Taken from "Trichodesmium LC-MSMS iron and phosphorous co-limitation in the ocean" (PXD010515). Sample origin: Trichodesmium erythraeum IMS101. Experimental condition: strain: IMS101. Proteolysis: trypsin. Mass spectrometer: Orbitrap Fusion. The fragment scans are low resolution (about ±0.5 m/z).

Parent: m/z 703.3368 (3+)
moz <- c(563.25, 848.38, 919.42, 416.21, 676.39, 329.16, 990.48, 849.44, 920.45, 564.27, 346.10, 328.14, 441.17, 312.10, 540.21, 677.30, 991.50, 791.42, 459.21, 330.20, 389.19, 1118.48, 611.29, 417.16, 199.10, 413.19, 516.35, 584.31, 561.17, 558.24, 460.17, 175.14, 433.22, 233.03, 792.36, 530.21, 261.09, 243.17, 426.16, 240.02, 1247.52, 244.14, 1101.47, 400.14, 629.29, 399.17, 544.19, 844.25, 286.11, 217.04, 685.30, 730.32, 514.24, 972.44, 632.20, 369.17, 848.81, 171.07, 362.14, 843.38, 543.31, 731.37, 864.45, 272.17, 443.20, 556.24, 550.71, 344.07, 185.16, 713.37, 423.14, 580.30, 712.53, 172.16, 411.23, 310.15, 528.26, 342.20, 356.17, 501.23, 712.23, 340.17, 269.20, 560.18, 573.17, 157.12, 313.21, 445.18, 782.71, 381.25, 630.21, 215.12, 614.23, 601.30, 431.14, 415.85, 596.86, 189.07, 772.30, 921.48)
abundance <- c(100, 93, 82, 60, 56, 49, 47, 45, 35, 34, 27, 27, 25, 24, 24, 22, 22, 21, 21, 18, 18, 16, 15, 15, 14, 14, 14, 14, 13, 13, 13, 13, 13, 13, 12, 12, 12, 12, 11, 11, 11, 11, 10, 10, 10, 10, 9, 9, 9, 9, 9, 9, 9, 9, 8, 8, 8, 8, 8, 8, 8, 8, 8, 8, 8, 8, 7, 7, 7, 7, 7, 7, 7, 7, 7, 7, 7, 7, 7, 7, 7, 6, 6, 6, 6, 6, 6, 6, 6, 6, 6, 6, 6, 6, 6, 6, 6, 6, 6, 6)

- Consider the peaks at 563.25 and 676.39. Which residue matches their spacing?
  The gap is 113.14, which matches leucine or isoleucine (L/I), residue mass 113.08.

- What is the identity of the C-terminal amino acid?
  R = arginine.

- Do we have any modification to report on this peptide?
  None to report.

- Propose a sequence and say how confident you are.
  - ESELVATMEQAAGDLFSPGR (prob. 0.99)

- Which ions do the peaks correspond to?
  y1-H2O at 157.12; y1 at 175.14; a2 at 189.07; b2-H2O at 199.10; y2-NH3 at 215.12; b2 at 217.04; y3-NH3 at 312.10; b3-H2O at 328.14; y3 at 329.16; b3 at 346.10; y4-NH3 at 399.17; y4 at 416.21; y4 isotope at 417.16; b4-H2O at 441.17; b4 at 459.21; a5 at 530.21; b5-H2O at 540.21; b5 at 558.24; y5 at 563.25; y5 isotope at 564.27; a6 at 601.30; b6-H2O at 611.29; b6 at 629.29; y6 at 676.39; y6 isotope at 677.30; b7 at 730.32; y7 at 791.42; y7 isotope at 792.36; b8-H2O at 843.38; y8 at 848.38; y9 at 919.42; y9 isotope at 920.45; b9-H2O or y10-H2O at 972.44; y10 or b9 at 990.48; y11-NH3 or b10-NH3 at 1101.47; b10 or y11 at 1118.48; y12 at 1247.52

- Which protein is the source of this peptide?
  Ycf51-like protein (Tery_3998, Q10XK3), residues 93 to 112.

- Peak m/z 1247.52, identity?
  The peak at m/z 1247.52 comes from y12, that is, the last 12 residues (EQAAGDLFSPGR), charge 1+.